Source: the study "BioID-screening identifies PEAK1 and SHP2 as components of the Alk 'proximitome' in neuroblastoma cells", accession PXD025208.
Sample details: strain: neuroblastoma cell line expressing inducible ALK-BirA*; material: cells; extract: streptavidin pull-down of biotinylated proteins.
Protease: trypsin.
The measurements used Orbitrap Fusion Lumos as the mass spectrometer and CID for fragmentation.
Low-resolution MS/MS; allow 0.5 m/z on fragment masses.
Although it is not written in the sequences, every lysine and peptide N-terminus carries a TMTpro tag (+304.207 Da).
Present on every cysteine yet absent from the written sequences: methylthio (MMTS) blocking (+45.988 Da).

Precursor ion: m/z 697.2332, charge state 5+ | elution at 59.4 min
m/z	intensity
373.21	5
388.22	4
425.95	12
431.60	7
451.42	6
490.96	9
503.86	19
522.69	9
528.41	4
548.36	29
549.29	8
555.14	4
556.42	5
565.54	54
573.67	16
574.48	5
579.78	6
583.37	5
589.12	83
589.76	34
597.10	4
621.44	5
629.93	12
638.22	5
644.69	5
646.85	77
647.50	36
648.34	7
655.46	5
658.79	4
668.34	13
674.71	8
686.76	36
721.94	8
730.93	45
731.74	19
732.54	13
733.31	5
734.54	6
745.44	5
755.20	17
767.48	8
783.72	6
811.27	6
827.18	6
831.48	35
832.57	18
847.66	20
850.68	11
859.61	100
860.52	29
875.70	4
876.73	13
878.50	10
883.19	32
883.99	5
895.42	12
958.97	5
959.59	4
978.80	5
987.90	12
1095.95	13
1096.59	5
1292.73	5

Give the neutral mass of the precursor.
Using (m/z − 1.00728) × 5, the mass is 3481.130 Da.

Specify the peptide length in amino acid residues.
22 residues in total.

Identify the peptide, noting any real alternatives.
LKPPTLIHGQAPSAGLPSQKPK
Conf.: secure, 99%
Other possibilities: none close

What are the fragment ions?
b2++ (425.95); y1+ (451.42); y3++ (490.96); y2+ (548.36); y2+ M+1 (549.29); b5++ or y11+++ (573.67); b11+++ (589.12); b6++ (629.93); y6++ (646.85); b7++ (686.76); b16+++ (730.93); b8++ (755.20); y9++ (767.48); b9++ (783.72); b10++ (847.66); b2+ (850.68); y11++ (859.61); y20+++ (878.50); b11++ (883.19); y12++ (895.42); y14++ (987.90); b16++ (1095.95); y6+ (1292.73)

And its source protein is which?
Ran-binding protein 3 (RANBP3, Q9H6Z4), residues 144 to 165.

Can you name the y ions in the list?
y1, y2, y3, y6, y9, y11, y12, y14 and y20.